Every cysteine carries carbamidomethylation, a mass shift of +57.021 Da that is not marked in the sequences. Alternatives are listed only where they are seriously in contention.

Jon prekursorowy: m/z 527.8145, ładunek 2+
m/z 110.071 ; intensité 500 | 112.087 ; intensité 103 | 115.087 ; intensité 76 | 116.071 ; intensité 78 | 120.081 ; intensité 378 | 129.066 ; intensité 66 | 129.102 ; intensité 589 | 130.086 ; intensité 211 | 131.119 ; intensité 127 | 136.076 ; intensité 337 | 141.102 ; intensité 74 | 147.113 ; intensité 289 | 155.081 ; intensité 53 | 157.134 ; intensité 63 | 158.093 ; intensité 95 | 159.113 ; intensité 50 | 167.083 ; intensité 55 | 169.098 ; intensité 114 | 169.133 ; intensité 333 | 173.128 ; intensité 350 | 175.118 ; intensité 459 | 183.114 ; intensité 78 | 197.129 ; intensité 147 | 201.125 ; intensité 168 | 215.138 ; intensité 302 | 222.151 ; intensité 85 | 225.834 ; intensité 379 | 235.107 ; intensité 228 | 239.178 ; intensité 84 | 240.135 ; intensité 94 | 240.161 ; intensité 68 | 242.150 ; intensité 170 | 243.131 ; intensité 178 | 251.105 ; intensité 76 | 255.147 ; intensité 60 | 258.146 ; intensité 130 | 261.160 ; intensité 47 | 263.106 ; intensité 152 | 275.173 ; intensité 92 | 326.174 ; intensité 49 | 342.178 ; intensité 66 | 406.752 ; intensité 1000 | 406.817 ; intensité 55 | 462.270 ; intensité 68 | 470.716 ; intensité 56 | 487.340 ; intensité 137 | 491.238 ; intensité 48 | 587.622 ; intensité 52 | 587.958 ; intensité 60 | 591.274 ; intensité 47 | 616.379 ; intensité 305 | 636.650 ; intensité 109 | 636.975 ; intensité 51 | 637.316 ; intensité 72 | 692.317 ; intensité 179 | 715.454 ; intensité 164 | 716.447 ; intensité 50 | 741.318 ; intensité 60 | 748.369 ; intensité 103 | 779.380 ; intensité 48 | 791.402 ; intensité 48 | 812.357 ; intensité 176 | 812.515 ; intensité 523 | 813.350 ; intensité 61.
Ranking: {"LEPVEKALR": "very high"}
Calculated monoisotopic mass: 1053.6182 Da
Precursor error: -3.6 ppm
Cleavages seen: 5 of 8
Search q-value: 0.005
Termini: one end was not made by the enzyme
Stretches of unproven order: L1-E2, K6-L8
Peak labels: 175.118 [y1], 487.340 [y4], 616.379 [y5], 715.454 [y6], 812.515 [y7], 406.752 [y7²⁺], 243.131 [b2], 158.093 [y1-NH3], 462.270 [y8-H2O²⁺], 215.138 [a2], 326.174 [internal EPV], 112.087 [immonium R-NH3]

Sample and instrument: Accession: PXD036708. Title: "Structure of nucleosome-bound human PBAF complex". This one is from Homo sapiens. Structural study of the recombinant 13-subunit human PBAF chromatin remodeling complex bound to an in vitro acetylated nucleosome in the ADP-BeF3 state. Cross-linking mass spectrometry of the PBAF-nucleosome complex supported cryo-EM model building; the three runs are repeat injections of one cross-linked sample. Sample conditions: strain: Expi293F; material: purified recombinant PBAF complex bound to acetylated nucleosome; treatment: DSS cross-linking with ADP-BeF3. Cleavage enzyme: trypsin. The peptide ions were fragmented by HCD; the mass spectrometer was Q Exactive.